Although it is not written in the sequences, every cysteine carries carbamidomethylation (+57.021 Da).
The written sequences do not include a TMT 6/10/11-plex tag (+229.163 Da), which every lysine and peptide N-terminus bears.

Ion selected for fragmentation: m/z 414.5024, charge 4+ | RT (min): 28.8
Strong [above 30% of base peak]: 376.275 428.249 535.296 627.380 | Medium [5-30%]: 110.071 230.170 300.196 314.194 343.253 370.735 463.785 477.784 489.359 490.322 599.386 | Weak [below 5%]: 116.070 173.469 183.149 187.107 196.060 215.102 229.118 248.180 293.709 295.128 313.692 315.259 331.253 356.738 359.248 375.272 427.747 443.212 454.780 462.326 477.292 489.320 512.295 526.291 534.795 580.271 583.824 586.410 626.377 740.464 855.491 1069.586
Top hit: IFHIDVDPLK 99%
PTMs: only the fixed ones; Molecular formula: C73[13C]8H129N15[15N]2O19; Calculated mass: 1653.9860 Da; Mass error: -3.3 ppm; Matched intensity: 89%; Backbone bonds with an ion: 9 of 9; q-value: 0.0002; Source protein: Putative thiamin pyrophosphate binding protein (CTHT_0021400, G0S3I7); Location: 415-424; Protein's organism: Chaetomium thermophilum; Measured neutral mass: 1653.980 Da; Residues the ladder does not order: none
Peaks accounted for: imm. H at 110.071, int(DV-CO) at 187.107, int(DV) at 215.102, int(ID) at 229.118, cleaved tag at 230.170, y(3)++ at 293.709, b(3)++ at 314.194, a(1)+ at 315.259, b(1)+ at 343.253, y(1)-NH3+ at 359.248, b(4)++ at 370.735, y(1)+ at 376.275, b(5)++ at 428.249, int(IDVD) at 443.212, a(2)+ at 462.326, b(6)++ at 477.784, y(2)+ at 489.359, b(2)+ at 490.322, b(7)-H2O++ at 526.291, b(7)++ at 535.296, b(8)++ at 583.824, y(3)+ at 586.410, a(3)+ at 599.386, b(3)+ at 627.380, b(4)+ at 740.464, b(5)+ at 855.491, b(7)+ at 1069.586

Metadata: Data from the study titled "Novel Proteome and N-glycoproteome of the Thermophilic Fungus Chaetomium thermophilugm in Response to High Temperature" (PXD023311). Taxonomy: Thermochaetoides thermophila. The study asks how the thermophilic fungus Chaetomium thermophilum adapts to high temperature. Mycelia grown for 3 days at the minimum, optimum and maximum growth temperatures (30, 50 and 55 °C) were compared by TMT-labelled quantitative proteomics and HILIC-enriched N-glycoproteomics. Recorded for this sample: strain: CGMCC 3.17990; material: mycelium; medium: CCM medium; time: 3 days growth; temperature: 30, 50 and 55 °C mixed in one TMT set; fraction: 9. Digestion of the proteins employed trypsin. Precursors were fragmented using HCD; instrument: Q Exactive Plus.